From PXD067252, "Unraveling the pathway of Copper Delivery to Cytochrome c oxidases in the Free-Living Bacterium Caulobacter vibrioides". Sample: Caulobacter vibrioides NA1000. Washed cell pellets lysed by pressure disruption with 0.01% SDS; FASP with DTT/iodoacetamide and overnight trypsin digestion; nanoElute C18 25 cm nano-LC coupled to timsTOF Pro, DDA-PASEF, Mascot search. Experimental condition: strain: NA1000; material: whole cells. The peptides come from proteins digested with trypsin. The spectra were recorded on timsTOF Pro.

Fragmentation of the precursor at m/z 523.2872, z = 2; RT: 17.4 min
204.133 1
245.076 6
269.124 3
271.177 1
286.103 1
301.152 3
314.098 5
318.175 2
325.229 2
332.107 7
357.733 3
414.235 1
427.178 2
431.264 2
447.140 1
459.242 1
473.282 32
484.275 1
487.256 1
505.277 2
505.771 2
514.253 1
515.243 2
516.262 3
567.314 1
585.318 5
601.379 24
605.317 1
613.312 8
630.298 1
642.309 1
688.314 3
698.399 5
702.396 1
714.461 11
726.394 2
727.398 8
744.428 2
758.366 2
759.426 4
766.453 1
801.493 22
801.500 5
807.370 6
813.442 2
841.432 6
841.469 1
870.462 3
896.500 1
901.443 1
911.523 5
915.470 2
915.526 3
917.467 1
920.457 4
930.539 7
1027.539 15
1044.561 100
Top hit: DESLKGQIR (0.99)
Modifications: none
Precursor error: +3.3 ppm
Intensity explained: 35%
Bond coverage: 6 of 8
Annotation:
m/z 245.076: b(2)
m/z 271.177: y(2)-NH3
m/z 314.098: b(3)-H2O
m/z 332.107: b(3)
m/z 357.733: y(6)++
m/z 427.178: b(4)-H2O
m/z 473.282: y(4)
m/z 601.379: y(5)
m/z 714.461: y(6)
m/z 758.366: b(7)
m/z 801.493: y(7)
m/z 930.539: y(8)